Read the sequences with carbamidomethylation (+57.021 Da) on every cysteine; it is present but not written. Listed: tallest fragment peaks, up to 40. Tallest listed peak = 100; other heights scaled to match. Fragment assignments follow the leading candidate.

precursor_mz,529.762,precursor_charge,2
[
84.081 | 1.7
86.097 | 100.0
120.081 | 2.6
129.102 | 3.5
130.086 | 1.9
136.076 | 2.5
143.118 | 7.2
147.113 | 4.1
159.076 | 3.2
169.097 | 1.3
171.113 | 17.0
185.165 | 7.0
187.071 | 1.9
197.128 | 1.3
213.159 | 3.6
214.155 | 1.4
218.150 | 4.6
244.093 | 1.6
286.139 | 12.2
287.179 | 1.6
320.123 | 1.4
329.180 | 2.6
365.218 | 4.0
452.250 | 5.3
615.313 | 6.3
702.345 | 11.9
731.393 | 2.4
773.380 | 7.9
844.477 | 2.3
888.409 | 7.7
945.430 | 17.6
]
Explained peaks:
86.10 imm. L/I
945.43 y9
171.11 b2
286.14 b3
702.35 y6
773.38 y7
888.41 y8
143.12 a2
615.31 y5
452.25 y4
218.15 y2
147.11 y1
365.22 y3
129.10 y1-H2O
159.08 AS internal
120.08 imm. F
136.08 imm. Y
187.07 DA internal
130.09 y1-NH3
84.08 imm. K-NH3
244.09 GDA internal
What it could be:
1) LGDASYSFAK: 99%
Intensity explained: 90%
Bonds covered: 9 of 9
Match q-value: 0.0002
Measured neutral mass: 1057.509 Da
Residues whose order the peaks leave open: none

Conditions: Digestion: trypsin. For these measurements the instrument was Q Exactive and fragmentation was done by HCD.